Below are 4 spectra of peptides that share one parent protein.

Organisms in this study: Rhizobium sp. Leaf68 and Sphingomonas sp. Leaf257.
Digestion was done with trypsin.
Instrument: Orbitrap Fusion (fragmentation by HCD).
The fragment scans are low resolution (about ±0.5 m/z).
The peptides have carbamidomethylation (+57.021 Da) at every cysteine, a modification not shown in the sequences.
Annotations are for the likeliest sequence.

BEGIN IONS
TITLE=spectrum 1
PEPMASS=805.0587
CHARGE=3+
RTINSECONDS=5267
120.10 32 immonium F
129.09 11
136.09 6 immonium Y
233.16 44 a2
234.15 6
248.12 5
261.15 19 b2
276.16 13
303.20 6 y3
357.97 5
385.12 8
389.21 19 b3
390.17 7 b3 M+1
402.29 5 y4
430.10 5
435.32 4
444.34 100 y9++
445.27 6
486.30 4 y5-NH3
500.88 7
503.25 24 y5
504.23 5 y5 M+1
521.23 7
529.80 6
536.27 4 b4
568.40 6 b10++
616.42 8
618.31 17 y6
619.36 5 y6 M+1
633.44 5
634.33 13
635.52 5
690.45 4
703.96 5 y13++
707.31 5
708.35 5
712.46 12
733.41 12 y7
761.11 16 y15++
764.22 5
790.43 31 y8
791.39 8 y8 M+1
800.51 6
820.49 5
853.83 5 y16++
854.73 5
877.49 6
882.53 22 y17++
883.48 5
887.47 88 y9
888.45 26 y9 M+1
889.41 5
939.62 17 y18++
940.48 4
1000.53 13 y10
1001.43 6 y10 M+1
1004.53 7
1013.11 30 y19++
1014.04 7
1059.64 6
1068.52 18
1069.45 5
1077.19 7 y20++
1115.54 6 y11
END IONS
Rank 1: LFQFNGWGGKYDLPGDDTVGAR
Match confidence: confident

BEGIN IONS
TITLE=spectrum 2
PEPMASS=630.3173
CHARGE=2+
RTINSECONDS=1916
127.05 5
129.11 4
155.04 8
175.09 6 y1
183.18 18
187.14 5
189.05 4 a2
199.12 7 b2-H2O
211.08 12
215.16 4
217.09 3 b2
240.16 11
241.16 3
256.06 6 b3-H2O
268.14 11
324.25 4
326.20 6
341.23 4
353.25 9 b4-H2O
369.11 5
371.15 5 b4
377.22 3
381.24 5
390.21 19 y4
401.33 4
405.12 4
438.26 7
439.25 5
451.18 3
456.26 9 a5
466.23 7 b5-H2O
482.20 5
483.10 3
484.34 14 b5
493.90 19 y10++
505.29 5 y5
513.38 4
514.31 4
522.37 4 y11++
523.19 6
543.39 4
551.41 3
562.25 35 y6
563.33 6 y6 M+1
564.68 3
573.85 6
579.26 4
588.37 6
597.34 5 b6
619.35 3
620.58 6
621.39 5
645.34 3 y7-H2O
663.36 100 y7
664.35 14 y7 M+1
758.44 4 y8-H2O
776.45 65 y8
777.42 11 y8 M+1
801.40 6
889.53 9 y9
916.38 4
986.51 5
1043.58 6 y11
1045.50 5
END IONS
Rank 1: DTGPIITGDGSAR
Match confidence: confident

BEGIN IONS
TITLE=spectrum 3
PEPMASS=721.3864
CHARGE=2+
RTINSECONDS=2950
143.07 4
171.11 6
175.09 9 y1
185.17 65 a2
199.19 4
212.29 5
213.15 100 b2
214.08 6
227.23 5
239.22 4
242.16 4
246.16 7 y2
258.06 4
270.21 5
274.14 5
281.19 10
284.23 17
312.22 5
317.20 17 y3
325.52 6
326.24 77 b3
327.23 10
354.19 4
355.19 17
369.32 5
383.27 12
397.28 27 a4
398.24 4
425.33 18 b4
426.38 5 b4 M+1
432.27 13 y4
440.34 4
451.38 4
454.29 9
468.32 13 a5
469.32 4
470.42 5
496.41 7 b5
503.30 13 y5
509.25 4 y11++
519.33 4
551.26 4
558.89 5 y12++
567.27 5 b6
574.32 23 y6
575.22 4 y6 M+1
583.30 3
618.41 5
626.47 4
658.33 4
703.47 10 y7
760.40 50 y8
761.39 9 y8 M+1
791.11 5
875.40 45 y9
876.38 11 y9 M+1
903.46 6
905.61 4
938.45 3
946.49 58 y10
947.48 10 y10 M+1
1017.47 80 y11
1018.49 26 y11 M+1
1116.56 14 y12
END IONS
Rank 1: VILVAADGEAADAAR
Match confidence: confident

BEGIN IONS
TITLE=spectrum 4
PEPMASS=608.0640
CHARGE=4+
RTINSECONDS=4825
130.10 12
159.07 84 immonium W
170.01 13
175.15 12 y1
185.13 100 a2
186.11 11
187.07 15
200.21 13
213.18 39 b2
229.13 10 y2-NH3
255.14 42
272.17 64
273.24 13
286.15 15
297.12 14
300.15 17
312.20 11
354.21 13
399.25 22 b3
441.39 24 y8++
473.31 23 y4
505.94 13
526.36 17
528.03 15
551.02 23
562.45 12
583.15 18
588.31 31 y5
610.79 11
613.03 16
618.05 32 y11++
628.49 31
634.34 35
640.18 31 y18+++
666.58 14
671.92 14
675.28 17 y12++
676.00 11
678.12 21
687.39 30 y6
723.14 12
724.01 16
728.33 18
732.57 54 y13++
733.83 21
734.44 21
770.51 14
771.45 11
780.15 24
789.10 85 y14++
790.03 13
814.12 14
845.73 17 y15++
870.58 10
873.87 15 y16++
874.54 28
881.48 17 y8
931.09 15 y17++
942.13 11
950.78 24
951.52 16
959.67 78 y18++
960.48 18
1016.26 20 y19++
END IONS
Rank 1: IVWLGNGLLNDHTDGHVDNLAR
Match confidence: confident

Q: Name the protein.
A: Agmatine deiminase family protein (N4G62_13685, A0ABU5LTP6, Sphingomonas sanguinis).

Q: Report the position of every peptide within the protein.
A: VILVAADGEAADAAR (53-67), DTGPIITGDGSAR (88-100), LFQFNGWGGKYDLPGDDTVGAR (101-122), IVWLGNGLLNDHTDGHVDNLAR (185-206).

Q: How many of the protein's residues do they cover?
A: They cover 22% of the protein, 72 of its 324 residues.